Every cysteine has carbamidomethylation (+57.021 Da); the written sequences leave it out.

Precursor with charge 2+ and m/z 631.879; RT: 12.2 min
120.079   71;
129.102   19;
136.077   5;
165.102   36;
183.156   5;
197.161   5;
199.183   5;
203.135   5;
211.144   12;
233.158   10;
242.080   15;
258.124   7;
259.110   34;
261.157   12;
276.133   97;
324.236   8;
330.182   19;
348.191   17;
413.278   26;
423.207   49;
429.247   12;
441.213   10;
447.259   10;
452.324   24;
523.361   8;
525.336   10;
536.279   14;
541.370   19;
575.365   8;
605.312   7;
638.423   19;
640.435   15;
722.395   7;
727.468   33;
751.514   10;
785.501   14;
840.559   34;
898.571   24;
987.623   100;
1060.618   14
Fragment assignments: 120.079 [imm(F)] | 211.144 [PL internal] | 258.124 [b2-H2O] | 259.110 [b2-NH3] | 261.157 [FL internal] | 276.133 [b2] | 330.182 [FLS-H2O internal] | 348.191 [FLS internal] | 413.278 [y4] | 423.207 [b3] | 447.259 [FLSV internal] | 452.324 [KPLL internal] | 536.279 [b4] | 541.370 [y5] | 605.312 [b5-H2O] | 640.435 [y6] | 722.395 [b6] | 727.468 [y7] | 840.559 [y8] | 987.623 [y9] | 1060.618 [b9]
Call: FQFLSVKPLLA
Match confidence: secure
Alternative assignments: n/a
Elemental formula: C63H99N13O14; Share of listed intensity explained: 73%; Cleavages seen: 7 of 10; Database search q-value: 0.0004; Measured neutral mass: 1261.743 Da; Peptide ends: one end was not made by the enzyme; Order not shown by the fragments: F1-Q2, P8-L9, L10-A11

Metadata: Sample details: organism: Hordeum vulgare; strain: Golden Promise; material: embryo; extract: phosphopeptide enrichment (HAMMOC, titania). Digestion: trypsin. Acquired on TripleTOF 5600.